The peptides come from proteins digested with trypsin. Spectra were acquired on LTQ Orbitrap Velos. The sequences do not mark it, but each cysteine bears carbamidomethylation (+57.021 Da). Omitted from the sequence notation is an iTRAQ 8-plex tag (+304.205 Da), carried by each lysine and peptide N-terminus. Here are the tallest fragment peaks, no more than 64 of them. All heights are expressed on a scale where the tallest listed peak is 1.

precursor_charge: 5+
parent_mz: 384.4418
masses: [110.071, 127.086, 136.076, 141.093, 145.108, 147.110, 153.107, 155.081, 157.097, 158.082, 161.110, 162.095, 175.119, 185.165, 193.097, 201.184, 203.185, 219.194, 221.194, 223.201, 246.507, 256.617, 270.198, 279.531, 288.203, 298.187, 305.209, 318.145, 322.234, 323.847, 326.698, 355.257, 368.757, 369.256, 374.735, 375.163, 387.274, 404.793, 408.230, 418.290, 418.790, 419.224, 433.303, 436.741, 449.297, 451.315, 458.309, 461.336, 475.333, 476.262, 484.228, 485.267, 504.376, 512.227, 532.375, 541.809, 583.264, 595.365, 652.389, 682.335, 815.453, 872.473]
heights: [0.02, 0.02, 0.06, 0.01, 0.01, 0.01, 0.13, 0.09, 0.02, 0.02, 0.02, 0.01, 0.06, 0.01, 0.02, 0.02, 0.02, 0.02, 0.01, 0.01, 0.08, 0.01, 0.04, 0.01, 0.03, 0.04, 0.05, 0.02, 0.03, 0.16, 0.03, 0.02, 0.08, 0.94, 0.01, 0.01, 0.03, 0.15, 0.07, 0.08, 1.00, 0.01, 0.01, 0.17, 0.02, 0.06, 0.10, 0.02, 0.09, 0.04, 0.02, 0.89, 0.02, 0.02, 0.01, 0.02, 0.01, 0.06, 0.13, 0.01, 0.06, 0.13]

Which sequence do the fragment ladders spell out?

Precursor m/z 384.4418 at 5+ works out to 1917.173 Da neutral mass.

The y ladder begins at 19.018 (water plus a proton) and is read from the C-terminus:
y1 175.119: +156.101 = R
y2 288.203: +113.084 = L/I
y3 387.274: +99.071 = V
y4 458.309: +71.035 = A
y5 595.365: +137.056 = H
y6 652.389: +57.024 = G
y7 815.453: +163.064 = Y
y8 872.473: +57.020 = G
End of the y ladder to MH+: 1045.71 = an unassigned stretch

These steps get as far as (1045.71 Da)GYGHAVLR, leaving the gaps open. Leu and Ile weigh the same, so both are written L.

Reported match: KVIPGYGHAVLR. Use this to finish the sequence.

1045.71 Da is [iTRAQ8plex]-K[iTRAQ8plex]VIP, whose residues add up to 1045.711.
Its calculated mass is 1917.177 Da, and the precursor gives 1917.173.

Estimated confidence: very high, 99%
Peak labels: {"imm(H)": 110.071, "int PG-CO": 127.086, "imm(Y)": 136.076, "int PG": 155.081, "y1+": 175.119, "y2+": 288.203, "y5++": 298.187, "int PGY": 318.145, "y9+++": 323.847, "y6++": 326.698, "b1++": 369.256, "y3+": 387.274, "y7++": 408.230, "b2++": 418.790, "y8++": 436.741, "y4+": 458.309, "b3++": 475.333, "y9++": 485.267, "int PGYGH": 512.227, "y10++": 541.809, "int PGYGHA": 583.264, "y5+": 595.365, "y6+": 652.389, "y7+": 815.453, "y8+": 872.473}